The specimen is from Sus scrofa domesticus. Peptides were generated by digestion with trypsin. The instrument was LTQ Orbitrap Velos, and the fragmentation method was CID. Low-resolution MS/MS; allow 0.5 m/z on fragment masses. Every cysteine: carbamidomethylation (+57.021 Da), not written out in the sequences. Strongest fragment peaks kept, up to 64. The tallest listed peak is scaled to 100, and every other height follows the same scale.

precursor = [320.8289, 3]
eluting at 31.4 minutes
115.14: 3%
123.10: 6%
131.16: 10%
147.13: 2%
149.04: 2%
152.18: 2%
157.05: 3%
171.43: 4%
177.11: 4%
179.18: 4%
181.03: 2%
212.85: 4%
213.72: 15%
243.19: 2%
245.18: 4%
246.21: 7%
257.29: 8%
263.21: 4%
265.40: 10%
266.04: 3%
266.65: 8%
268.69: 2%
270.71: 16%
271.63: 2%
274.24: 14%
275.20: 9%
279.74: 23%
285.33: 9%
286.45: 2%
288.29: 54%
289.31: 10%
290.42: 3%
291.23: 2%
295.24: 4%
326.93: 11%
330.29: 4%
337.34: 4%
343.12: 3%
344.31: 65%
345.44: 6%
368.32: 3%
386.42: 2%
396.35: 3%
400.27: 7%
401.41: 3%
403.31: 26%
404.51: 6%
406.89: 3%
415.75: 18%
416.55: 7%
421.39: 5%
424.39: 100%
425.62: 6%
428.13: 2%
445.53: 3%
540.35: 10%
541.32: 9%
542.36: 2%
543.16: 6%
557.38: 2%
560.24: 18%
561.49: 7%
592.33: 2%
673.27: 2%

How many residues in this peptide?
The peptide has 7 residues.

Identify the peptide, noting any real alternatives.
LCFHDIR
Match probability: 0.99
Runners-up: -

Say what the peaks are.
* 246.21 = a2
* 270.71 = y4++ or b4-H2O++
* 274.24 = b2
* 279.74 = b4++
* 288.29 = y2
* 337.34 = b5++
* 344.31 = y5++
* 403.31 = y3
* 404.51 = y3 13C
* 421.39 = b3
* 424.39 = y6++
* 540.35 = y4

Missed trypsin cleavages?
Missed sites: 0.